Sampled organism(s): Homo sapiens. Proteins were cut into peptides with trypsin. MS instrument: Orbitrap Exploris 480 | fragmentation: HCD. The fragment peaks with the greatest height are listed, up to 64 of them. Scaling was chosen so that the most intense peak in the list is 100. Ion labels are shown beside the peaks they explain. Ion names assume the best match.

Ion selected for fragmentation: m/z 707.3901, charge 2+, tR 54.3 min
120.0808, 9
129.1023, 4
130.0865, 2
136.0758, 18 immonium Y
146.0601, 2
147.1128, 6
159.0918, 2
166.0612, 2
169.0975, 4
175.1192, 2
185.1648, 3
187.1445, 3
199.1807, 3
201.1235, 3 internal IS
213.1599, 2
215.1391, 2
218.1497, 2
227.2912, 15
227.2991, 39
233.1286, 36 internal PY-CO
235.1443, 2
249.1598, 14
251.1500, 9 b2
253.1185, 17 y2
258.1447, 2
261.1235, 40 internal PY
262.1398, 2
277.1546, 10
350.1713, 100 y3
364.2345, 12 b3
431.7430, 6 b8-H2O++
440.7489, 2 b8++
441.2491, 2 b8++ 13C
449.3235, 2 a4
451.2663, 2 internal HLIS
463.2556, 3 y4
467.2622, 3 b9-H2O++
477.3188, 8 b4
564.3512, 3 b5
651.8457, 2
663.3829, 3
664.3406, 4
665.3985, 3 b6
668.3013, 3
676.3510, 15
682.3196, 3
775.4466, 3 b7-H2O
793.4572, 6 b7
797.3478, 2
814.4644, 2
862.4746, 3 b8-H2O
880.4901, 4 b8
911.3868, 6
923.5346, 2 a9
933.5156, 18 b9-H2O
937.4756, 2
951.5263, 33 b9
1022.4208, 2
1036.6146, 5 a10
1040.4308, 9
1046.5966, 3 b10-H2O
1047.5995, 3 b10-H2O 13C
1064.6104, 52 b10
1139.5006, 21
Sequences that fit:
* IHLISTQSAIPYA [0.99]
Mods: none
Chemical formula: C65H104N16O19
Calculated monoisotopic mass: 1412.7664 Da
Mass error: -0.5 ppm
Intensity explained: 66%
Cleavages seen: 10 of 12
Protein match: Fibrinogen gamma chain (FGG, P02679)
Protein positions: 259-271
Order not fixed by the main ion series: I1-H2, Y12-A13